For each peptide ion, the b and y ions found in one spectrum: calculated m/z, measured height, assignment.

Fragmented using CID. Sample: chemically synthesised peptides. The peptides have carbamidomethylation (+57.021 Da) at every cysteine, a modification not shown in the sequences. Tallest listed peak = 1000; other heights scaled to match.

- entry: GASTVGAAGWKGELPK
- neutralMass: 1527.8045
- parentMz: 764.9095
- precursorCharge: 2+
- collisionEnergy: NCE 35
244.166[170] y2
357.250[100] y3
416.214[30] b5
486.292[20] y4
528.795[30] y10^2
543.314[220] y5
544.273[70] b7
557.306[170] y11^2
606.840[150] y12^2
615.310[20] b8
643.330[20] b14^2
657.364[180] y13^2
671.409[210] y6
672.331[60] b9
691.857[50] b15^2
700.880[270] y14^2
736.399[30] y15^2
857.488[120] y7
858.410[90] b10
914.509[610] y8
985.547[510] y9
986.505[170] b11
1043.527[30] b12
1056.584[190] y10
1113.605[1000] y11
1172.569[260] b13
1212.674[110] y12
1285.654[680] b14
1313.721[20] y13
1400.753[40] y14

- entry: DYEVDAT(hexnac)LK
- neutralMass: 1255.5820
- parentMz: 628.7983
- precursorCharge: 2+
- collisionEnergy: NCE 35
260.197[50] y2
279.098[680] b2
408.140[720] b3
489.753[40] y7^2
507.209[540] b4
564.324[290] y3
571.285[30] y8^2
622.235[60] b5
635.361[40] y4
693.273[250] b6
750.388[1000] y5
849.456[700] y6
978.499[450] y7
997.400[30] b7
1110.484[60] b8

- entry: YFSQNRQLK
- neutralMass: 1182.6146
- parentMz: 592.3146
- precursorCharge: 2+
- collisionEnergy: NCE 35
260.197[80] y2
311.139[230] b2
388.255[40] y3
393.733[50] y6^2
398.171[80] b3
398.690[40] b6^2
437.249[970] y7^2
462.720[40] b7^2
510.783[740] y8^2
519.262[70] b8^2
526.230[30] b4
544.357[120] y4
640.273[50] b5
658.399[280] y5
786.458[190] y6
796.374[140] b6
873.490[1000] y7
924.432[260] b7
1020.559[90] y8
1037.516[660] b8

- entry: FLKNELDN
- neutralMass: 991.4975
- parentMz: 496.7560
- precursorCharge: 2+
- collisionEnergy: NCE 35
248.088[180] y2
261.160[270] b2
316.674[10] b5^2
361.172[70] y3
373.216[30] b6^2
389.255[50] b3
423.222[30] y7^2
430.729[180] b7^2
503.298[10] b4
604.257[90] y5
632.340[100] b5
732.352[1000] y6
745.424[370] b6
845.436[60] y7
860.451[480] b7

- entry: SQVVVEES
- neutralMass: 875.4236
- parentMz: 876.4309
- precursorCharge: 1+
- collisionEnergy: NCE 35
315.166[100] b3
414.235[200] b4
463.203[40] y4
513.303[330] b5
562.272[60] y5
642.346[390] b6
661.340[80] y6
771.388[1000] b7

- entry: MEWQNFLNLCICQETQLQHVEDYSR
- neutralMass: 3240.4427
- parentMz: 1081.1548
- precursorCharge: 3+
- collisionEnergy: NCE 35
425.214[61] y3
447.170[41] b3
517.239[20] y8^2
540.241[41] y4
573.781[31] y9^2
575.228[51] b4
637.810[20] y10^2
669.284[61] y5
688.334[92] y11^2
689.271[82] b5
752.855[31] y12^2
768.352[41] y6
816.884[31] y13^2
836.340[122] b6
896.900[255] y14^2
905.411[92] y7
949.424[102] b7
953.442[184] y15^2
1033.470[724] y8
1063.467[245] b8
1089.999[61] y17^2
1147.020[827] y18^2
1176.551[82] b9
1203.562[1000] y19^2
1274.612[20] y10
1277.097[429] y20^2
1287.090[10] b20^2
1334.118[663] y21^2
1336.581[71] b10
1351.612[20] b21^2
1375.660[31] y11
1398.147[214] y22^2
1409.125[112] b22^2
1449.665[31] b11
1491.187[133] y23^2
1504.703[20] y12
1534.173[20] b24^2
1555.708[10] y24^2
1609.696[20] b12

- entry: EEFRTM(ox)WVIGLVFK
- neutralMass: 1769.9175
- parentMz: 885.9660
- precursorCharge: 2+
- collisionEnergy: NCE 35
294.181[275] y2
393.250[250] y3
406.161[25] b3
481.297[50] y8^2
498.716[100] b7^2
506.334[75] y4
548.250[75] b8^2
554.815[75] y9^2
562.262[125] b4
563.355[350] y5
604.792[50] b9^2
605.339[75] y10^2
633.303[400] b10^2
663.310[75] b5
676.439[375] y6
683.389[200] y11^2
689.845[325] b11^2
739.379[300] b12^2
756.923[1000] y12^2
775.508[150] y7
810.345[475] b6
812.913[275] b13^2
821.445[1000] y13^2
961.587[125] y8
996.424[150] b7
1095.493[250] b8
1108.622[100] y9
1208.577[425] b9
1209.670[300] y10
1265.598[200] b10
1378.682[275] b11
1477.751[550] b12
1512.840[50] y12
1624.819[200] b13

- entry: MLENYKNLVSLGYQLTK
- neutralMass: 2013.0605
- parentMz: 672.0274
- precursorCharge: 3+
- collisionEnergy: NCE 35
245.132[20] b2
248.160[50] y2
361.245[30] y3
374.174[20] b3
411.740[40] y7^2
455.256[260] y8^2
488.217[40] b4
489.303[120] y4
503.755[130] b8^2
504.790[50] y9^2
553.289[290] b9^2
561.332[10] y10^2
596.805[190] b10^2
618.353[50] y11^2
651.281[180] b5
652.366[350] y5
653.347[460] b11^2
681.858[60] b12^2
709.388[1000] y6
763.390[70] b13^2
779.376[40] b6
820.954[40] y14^2
822.472[130] y7
827.419[80] b14^2
883.961[200] b15^2
885.475[200] y15^2
893.419[30] b7
909.504[660] y8
934.485[240] b16^2
942.017[20] y16^2
1006.503[120] b8
1008.572[60] y9
1105.571[110] b9
1192.603[20] b10

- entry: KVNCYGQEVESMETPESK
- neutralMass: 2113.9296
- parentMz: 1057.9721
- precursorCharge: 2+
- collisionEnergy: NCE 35
342.214[54] b3
363.187[11] y3
460.240[495] y4
502.244[54] b4
519.226[86] y9^2
539.753[54] b9^2
561.288[269] y5
568.761[21] y10^2
604.274[97] b10^2
633.282[75] y11^2
665.308[86] b5
690.330[65] y6
713.310[43] b12^2
722.329[65] b6
725.822[54] y13^2
777.832[21] b13^2
807.354[43] y14^2
821.371[140] y7
828.356[32] b14^2
850.388[75] b7
887.369[21] y15^2
908.403[441] y8
941.403[32] b16^2
944.390[75] y16^2
979.430[86] b8
984.919[108] b17^2
993.925[1000] y17^2
1037.446[344] y9
1078.499[215] b9
1136.514[258] y10
1207.541[290] b10
1265.557[215] y11
1294.573[129] b11
1393.615[43] y12
1425.614[129] b12
1450.637[312] y13
1554.656[258] b13
1613.700[108] y14
1655.704[484] b14
1773.731[32] y15
1881.799[140] b16
1887.774[21] y16
1986.842[21] y17

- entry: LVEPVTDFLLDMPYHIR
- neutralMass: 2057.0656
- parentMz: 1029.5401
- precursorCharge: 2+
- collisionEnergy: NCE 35
425.262[30] y3
538.324[10] b5
588.325[20] y4
639.371[20] b6
685.378[480] y5
754.398[40] b7
760.882[50] y12^2
816.419[600] y6
858.943[1000] y14^2
885.942[20] b15^2
901.467[160] b8
923.464[230] y15^2
931.445[340] y7
972.998[30] y16^2
1014.551[90] b9
1044.530[260] y8
1127.635[60] b10
1157.614[160] y9
1242.662[140] b11
1304.682[180] y10
1373.702[70] b12
1419.709[100] y11
1520.757[110] y12
1619.825[10] y13
1716.878[80] y14
1770.877[20] b15
1883.961[30] b16

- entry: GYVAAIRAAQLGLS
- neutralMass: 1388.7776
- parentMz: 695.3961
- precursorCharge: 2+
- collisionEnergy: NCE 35
219.134[10] y2
276.155[20] y3
389.239[130] y4
462.235[20] b5
500.301[20] y10^2
501.280[40] b10^2
517.298[110] y5
535.819[10] y11^2
557.822[60] b11^2
575.319[30] b6
585.354[40] y12^2
586.333[600] b12^2
588.335[20] y6
642.875[1000] b13^2
659.372[40] y7
666.885[110] y13^2
731.420[60] b7
802.457[30] b8
815.473[50] y8
873.494[200] b9
928.557[30] y9
999.595[20] y10
1001.553[330] b10
1070.632[20] y11
1114.637[160] b11
1171.658[100] b12